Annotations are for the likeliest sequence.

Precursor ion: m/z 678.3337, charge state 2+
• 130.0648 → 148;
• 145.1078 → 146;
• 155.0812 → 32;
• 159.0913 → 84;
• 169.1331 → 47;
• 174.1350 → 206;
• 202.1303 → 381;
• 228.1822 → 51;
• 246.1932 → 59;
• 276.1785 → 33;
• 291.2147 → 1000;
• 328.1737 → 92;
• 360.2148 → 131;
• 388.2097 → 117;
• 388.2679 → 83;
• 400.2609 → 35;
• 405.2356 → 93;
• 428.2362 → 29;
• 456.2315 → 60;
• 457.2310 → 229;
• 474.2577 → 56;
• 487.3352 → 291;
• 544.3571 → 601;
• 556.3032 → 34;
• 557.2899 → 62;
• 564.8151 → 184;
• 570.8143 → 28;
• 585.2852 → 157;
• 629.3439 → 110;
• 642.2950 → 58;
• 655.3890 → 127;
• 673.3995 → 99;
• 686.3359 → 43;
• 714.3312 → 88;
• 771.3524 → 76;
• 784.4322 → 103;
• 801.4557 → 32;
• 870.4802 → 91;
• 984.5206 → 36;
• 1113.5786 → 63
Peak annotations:
whole tag 145.1078
int. GP 155.0812
W immonium 159.0913
a1 174.1350
b1 202.1303
y1 291.2147
a2 360.2148
b2 388.2097
b3-H3PO4 457.2310
y3 487.3352
y4 544.3571
b4-H3PO4 585.2852
p-H3PO4²⁺ 629.3439
y5-H2O 655.3890
y5 673.3995
b5-H3PO4 714.3312
b6-H3PO4 771.3524
y6-NH3 784.4322
y6 801.4557
y7-H3PO4 870.4802
Leading candidate: [+144.1021]-GWS[+79.9663]QEGPVK[+144.1021] (prob. 99%)
Modifications: an iTRAQ 4-plex tag on the N-terminus, phosphorylation on S3 and an iTRAQ 4-plex tag on K9; Mass error: +0.2 ppm; Bonds covered: 7 of 8; From protein: 182 kDa tankyrase-1-binding protein (TNKS1BP1, Q9C0C2); Observed mass: 1354.653 Da; Order not shown by the fragments: P7-V8

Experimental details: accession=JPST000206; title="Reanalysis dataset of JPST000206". The sample was taken from Homo sapiens. Conditions of this sample: strain: HCT116; material: cells; extract: IMAC phosphopeptide enrichment; itraq mix: metastatic clone (116, 117) and non-metastatic parent clone (114, 115). Protease used: trypsin. Instrument: LTQ Orbitrap Velos.